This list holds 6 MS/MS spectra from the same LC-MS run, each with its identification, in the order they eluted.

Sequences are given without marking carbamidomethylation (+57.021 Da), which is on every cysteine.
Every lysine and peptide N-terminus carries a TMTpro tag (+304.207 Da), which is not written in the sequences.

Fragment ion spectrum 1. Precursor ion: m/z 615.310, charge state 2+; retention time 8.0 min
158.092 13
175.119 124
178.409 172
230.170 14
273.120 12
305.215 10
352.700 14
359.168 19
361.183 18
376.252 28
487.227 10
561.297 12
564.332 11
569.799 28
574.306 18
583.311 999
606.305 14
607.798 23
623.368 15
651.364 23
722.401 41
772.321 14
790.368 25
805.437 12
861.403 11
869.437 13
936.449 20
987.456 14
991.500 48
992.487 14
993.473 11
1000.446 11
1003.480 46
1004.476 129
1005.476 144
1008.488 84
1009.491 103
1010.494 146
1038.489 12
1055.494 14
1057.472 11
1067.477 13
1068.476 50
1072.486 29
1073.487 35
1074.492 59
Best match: ASTSAM[+15.9949]ADR - probable
Chemical formula: C42[13C]7H85N13[15N]2O19S
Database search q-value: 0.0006
Protein: Cathepsin Z (CTSZ, Q9UBR2)
Observed mass: 1228.605 Da
Termini: one end was not made by the enzyme
Stretches of unproven order: S2-T3, A7-D8
Peak annotations:
158.092 13 y1-NH3
175.119 124 y1
178.409 172 unassigned
230.170 14 unassigned
273.120 12 y2-NH3
305.215 10 intact tag
352.700 14 unassigned
359.168 19 unassigned
361.183 18 y3
376.252 28 b1
487.227 10 unassigned
561.297 12 unassigned
564.332 11 b3
569.799 28 unassigned
574.306 18 unassigned
583.311 999 precursor-CH4SO^2+
606.305 14 precursor-H2O^2+
607.798 23 unassigned
623.368 15 a4
651.364 23 b4
722.401 41 b5
772.321 14 unassigned
790.368 25 y8-CH4SO
805.437 12 b6-CH4SO
861.403 11 unassigned
869.437 13 b6
936.449 20 unassigned
987.456 14 unassigned
991.500 48 b8-CH4SO
992.487 14 unassigned
993.473 11 unassigned
1000.446 11 unassigned
1003.480 46 unassigned
1004.476 129 unassigned
1005.476 144 unassigned
1008.488 84 unassigned
1009.491 103 unassigned
1010.494 146 unassigned
1038.489 12 unassigned
1055.494 14 b8
1057.472 11 unassigned
1067.477 13 unassigned
1068.476 50 unassigned
1072.486 29 unassigned
1073.487 35 unassigned
1074.492 59 unassigned

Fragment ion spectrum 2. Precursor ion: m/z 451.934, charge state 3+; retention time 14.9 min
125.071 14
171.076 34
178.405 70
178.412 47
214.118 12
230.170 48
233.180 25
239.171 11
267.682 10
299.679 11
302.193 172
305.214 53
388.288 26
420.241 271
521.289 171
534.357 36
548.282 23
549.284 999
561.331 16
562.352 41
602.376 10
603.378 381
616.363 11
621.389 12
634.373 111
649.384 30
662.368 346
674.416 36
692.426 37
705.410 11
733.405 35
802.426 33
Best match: DELAST[-18.0106]K - probable / DELAS[-18.0106]TK - unlikely
Chemical formula: C47[13C]14H102N10[15N]4O19
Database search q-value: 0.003
Protein: B-cell receptor-associated protein 31 (BCAP31, P51572)
Observed mass: 1352.780 Da
Stretches of unproven order: T6-K7
Peak annotations for the first candidate:
125.071 14 unassigned
171.076 34 internal ST[-18.0106]
178.405 70 unassigned
178.412 47 unassigned
214.118 12 unassigned
230.170 48 unassigned
233.180 25 unassigned
239.171 11 unassigned
267.682 10 y2^2+
299.679 11 unassigned
302.193 172 y3-H2O^2+
305.214 53 intact tag
388.288 26 unassigned
420.241 271 b1
521.289 171 a2
534.357 36 y2
548.282 23 unassigned
549.284 999 b2
561.331 16 unassigned
562.352 41 unassigned
602.376 10 unassigned
603.378 381 y3-H2O
616.363 11 unassigned
621.389 12 y3
634.373 111 a3
649.384 30 unassigned
662.368 346 b3
674.416 36 y4-H2O
692.426 37 y4
705.410 11 a4
733.405 35 b4
802.426 33 b5-H2O

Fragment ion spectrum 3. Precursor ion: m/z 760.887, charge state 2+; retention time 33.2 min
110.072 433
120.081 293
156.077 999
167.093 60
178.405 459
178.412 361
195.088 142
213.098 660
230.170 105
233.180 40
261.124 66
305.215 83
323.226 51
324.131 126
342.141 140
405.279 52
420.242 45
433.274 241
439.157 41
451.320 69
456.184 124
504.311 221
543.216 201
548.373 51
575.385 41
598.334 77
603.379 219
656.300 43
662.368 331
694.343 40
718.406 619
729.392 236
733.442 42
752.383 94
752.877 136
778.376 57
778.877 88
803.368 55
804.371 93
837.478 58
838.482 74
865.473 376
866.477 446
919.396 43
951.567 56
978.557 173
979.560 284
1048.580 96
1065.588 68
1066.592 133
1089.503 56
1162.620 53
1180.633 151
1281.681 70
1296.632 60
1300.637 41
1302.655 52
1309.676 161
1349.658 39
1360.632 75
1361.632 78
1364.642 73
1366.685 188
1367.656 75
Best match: QAVDFLSNEGH - confident
Chemical formula: C60[13C]7H102N16[15N]2O22
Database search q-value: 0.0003
Protein: Replication protein A 32 kDa subunit (RPA2, P15927)
Observed mass: 1519.759 Da
Termini: one end was not made by the enzyme
Stretches of unproven order: none
Peak annotations:
110.072 433 H immonium
120.081 293 F immonium
156.077 999 y1
167.093 60 unassigned
178.405 459 unassigned
178.412 361 unassigned
195.088 142 y2-H2O
213.098 660 y2
230.170 105 unassigned
233.180 40 unassigned
261.124 66 unassigned
305.215 83 intact tag
323.226 51 unassigned
324.131 126 y3-H2O
342.141 140 y3
405.279 52 a1
420.242 45 unassigned
433.274 241 b1
439.157 41 y4-NH3
451.320 69 unassigned
456.184 124 y4
504.311 221 b2
543.216 201 y5
548.373 51 unassigned
575.385 41 a3
598.334 77 unassigned
603.379 219 b3
656.300 43 y6
662.368 331 unassigned
694.343 40 unassigned
718.406 619 b4
729.392 236 unassigned
733.442 42 unassigned
752.383 94 unassigned
752.877 136 unassigned
778.376 57 unassigned
778.877 88 unassigned
803.368 55 y7
804.371 93 unassigned
837.478 58 a5
838.482 74 unassigned
865.473 376 b5
866.477 446 unassigned
919.396 43 unassigned
951.567 56 unassigned
978.557 173 b6
979.560 284 unassigned
1048.580 96 unassigned
1065.588 68 b7
1066.592 133 unassigned
1089.503 56 unassigned
1162.620 53 unassigned
1180.633 151 unassigned
1281.681 70 unassigned
1296.632 60 unassigned
1300.637 41 unassigned
1302.655 52 unassigned
1309.676 161 unassigned
1349.658 39 unassigned
1360.632 75 unassigned
1361.632 78 unassigned
1364.642 73 unassigned
1366.685 188 unassigned
1367.656 75 unassigned

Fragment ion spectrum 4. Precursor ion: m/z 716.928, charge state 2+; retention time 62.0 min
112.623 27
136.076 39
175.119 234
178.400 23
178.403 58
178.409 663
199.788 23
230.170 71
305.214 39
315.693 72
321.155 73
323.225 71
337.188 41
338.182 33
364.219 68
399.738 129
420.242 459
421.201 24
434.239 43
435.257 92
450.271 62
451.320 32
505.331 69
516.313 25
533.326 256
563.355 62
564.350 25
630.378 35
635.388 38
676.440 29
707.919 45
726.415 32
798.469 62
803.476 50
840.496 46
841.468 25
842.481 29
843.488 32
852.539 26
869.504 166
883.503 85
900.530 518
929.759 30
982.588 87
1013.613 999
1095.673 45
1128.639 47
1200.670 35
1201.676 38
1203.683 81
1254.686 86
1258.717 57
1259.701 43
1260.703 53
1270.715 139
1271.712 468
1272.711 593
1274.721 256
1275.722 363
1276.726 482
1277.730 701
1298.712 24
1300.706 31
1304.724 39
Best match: DLPPAALLYR - confident
Chemical formula: C61[13C]7H110N14[15N]2O17
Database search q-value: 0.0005
Protein: Constitutive coactivator of PPAR-gamma-like protein 1 (FAM120A, Q9NZB2)
Observed mass: 1431.841 Da
Stretches of unproven order: P4-A5
Peak annotations:
112.623 27 unassigned
136.076 39 Y immonium
175.119 234 y1
178.400 23 unassigned
178.403 58 unassigned
178.409 663 unassigned
199.788 23 unassigned
230.170 71 unassigned
305.214 39 intact tag
315.693 72 unassigned
321.155 73 y2-NH3
323.225 71 unassigned
337.188 41 internal PPAA
338.182 33 y2
364.219 68 unassigned
399.738 129 unassigned
420.242 459 b1
421.201 24 unassigned
434.239 43 y3-NH3
435.257 92 unassigned
450.271 62 internal PPAAL
451.320 32 unassigned
505.331 69 a2
516.313 25 unassigned
533.326 256 b2
563.355 62 internal PPAALL
564.350 25 y4
630.378 35 b3
635.388 38 y5
676.440 29 unassigned
707.919 45 precursor-H2O^2+
726.415 32 unassigned
798.469 62 b5
803.476 50 y7
840.496 46 unassigned
841.468 25 unassigned
842.481 29 unassigned
843.488 32 unassigned
852.539 26 unassigned
869.504 166 b6
883.503 85 y8-NH3
900.530 518 y8
929.759 30 unassigned
982.588 87 b7
1013.613 999 y9
1095.673 45 b8
1128.639 47 unassigned
1200.670 35 unassigned
1201.676 38 unassigned
1203.683 81 unassigned
1254.686 86 unassigned
1258.717 57 unassigned
1259.701 43 unassigned
1260.703 53 unassigned
1270.715 139 unassigned
1271.712 468 unassigned
1272.711 593 unassigned
1274.721 256 unassigned
1275.722 363 unassigned
1276.726 482 unassigned
1277.730 701 unassigned
1298.712 24 unassigned
1300.706 31 unassigned
1304.724 39 unassigned

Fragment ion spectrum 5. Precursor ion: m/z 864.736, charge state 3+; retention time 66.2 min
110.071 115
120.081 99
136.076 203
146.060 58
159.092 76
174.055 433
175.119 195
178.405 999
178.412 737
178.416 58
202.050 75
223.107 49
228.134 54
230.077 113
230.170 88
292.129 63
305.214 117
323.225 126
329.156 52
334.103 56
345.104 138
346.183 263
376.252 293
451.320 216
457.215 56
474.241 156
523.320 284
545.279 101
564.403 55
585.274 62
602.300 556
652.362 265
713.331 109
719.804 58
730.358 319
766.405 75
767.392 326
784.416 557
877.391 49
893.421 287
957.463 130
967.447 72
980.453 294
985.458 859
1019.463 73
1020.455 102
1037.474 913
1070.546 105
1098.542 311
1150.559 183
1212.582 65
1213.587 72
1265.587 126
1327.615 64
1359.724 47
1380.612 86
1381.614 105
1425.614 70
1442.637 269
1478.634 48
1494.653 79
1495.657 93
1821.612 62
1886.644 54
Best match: AFEDW[+31.9898]LNDDLGSYQGAQGNR - probable
Chemical formula: C105[13C]7H163N29[15N]2O40
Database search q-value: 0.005
Protein: ADP-ribosylation factor GTPase-activating protein 1 (ARFGAP1, Q8N6T3)
Observed mass: 2591.186 Da
Stretches of unproven order: G18-N19
Peak annotations:
110.071 115 unassigned
120.081 99 F immonium
136.076 203 Y immonium
146.060 58 unassigned
159.092 76 W immonium
174.055 433 unassigned
175.119 195 y1
178.405 999 unassigned
178.412 737 unassigned
178.416 58 unassigned
202.050 75 unassigned
223.107 49 unassigned
228.134 54 internal LN
230.077 113 internal ND
230.170 88 unassigned
292.129 63 internal YQ
305.214 117 intact tag
323.225 126 unassigned
329.156 52 y3-NH3
334.103 56 internal DW[+31.9898]
345.104 138 internal NDD
346.183 263 y3
376.252 293 b1
451.320 216 unassigned
457.215 56 y4-NH3
474.241 156 y4
523.320 284 b2
545.279 101 y5
564.403 55 unassigned
585.274 62 y6-NH3
602.300 556 y6
652.362 265 b3
713.331 109 y7-NH3
719.804 58 unassigned
730.358 319 y7
766.405 75 unassigned
767.392 326 b4
784.416 557 unassigned
877.391 49 unassigned
893.421 287 y8
957.463 130 a5
967.447 72 b5-H2O
980.453 294 y9
985.458 859 b5
1019.463 73 y10-H2O
1020.455 102 y10-NH3
1037.474 913 y10
1070.546 105 a6
1098.542 311 b6
1150.559 183 y11
1212.582 65 b7
1213.587 72 b7 isotope
1265.587 126 y12
1327.615 64 b8
1359.724 47 unassigned
1380.612 86 y13
1381.614 105 y13 isotope
1425.614 70 b9-NH3
1442.637 269 b9
1478.634 48 unassigned
1494.653 79 y14
1495.657 93 y14 isotope
1821.612 62 unassigned
1886.644 54 unassigned

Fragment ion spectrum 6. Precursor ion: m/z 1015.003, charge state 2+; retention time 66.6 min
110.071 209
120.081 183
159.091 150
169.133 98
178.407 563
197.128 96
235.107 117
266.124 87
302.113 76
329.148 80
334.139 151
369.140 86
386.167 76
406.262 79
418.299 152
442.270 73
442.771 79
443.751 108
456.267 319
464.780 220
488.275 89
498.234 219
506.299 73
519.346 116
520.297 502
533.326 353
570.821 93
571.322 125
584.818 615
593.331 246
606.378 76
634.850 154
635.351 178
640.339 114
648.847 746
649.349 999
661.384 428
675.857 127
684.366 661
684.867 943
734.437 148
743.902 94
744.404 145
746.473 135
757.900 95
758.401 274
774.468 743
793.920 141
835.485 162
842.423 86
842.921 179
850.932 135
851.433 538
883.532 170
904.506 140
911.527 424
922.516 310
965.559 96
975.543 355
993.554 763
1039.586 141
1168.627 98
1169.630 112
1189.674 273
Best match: IDQLHQEQAFADFY - confident
Chemical formula: C87[13C]7H134N20[15N]2O28
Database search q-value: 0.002
Protein: Sorting nexin-2 (SNX2, O60749)
Observed mass: 2027.991 Da
Termini: one end was not made by the enzyme
Stretches of unproven order: A11-D12, F13-Y14
Peak annotations:
110.071 209 H immonium
120.081 183 F immonium
159.091 150 unassigned
169.133 98 unassigned
178.407 563 unassigned
197.128 96 unassigned
235.107 117 unassigned
266.124 87 unassigned
302.113 76 unassigned
329.148 80 y2
334.139 151 internal FAD
369.140 86 unassigned
386.167 76 internal QEQ
406.262 79 unassigned
418.299 152 b1
442.270 73 unassigned
442.771 79 unassigned
443.751 108 unassigned
456.267 319 unassigned
464.780 220 unassigned
488.275 89 unassigned
498.234 219 unassigned
506.299 73 unassigned
519.346 116 unassigned
520.297 502 unassigned
533.326 353 b2
570.821 93 unassigned
571.322 125 unassigned
584.818 615 b7^2+
593.331 246 unassigned
606.378 76 unassigned
634.850 154 unassigned
635.351 178 unassigned
640.339 114 b8-NH3^2+
648.847 746 b8^2+
649.349 999 b8^2+ isotope
661.384 428 b3
675.857 127 b9-NH3^2+
684.366 661 b9^2+
684.867 943 b9^2+ isotope
734.437 148 unassigned
743.902 94 unassigned
744.404 145 unassigned
746.473 135 a4
757.900 95 b10^2+
758.401 274 unassigned
774.468 743 b4
793.920 141 unassigned
835.485 162 unassigned
842.423 86 b12-NH3^2+
842.921 179 unassigned
850.932 135 b12^2+
851.433 538 unassigned
883.532 170 a5
904.506 140 unassigned
911.527 424 b5
922.516 310 unassigned
965.559 96 unassigned
975.543 355 unassigned
993.554 763 unassigned
1039.586 141 b6
1168.627 98 b7
1169.630 112 b7 isotope
1189.674 273 unassigned

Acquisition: Taxon: Homo sapiens. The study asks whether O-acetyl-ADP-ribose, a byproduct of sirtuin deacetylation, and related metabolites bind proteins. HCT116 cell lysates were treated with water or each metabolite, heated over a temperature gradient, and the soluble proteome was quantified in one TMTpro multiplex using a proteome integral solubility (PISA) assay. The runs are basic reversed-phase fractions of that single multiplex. Conditions of this sample: strain: HCT116; material: cell lysate; extract: soluble fraction after 48-58 °C heat gradient; multiplexed treatments: water control, O-acetyl-ADP-ribose, ADP-ribose, nicotinamide, NAD, AMP (1 mM each). Enzymatic digestion was performed using trypsin. Instrument = Orbitrap Fusion Lumos; fragmentation = HCD.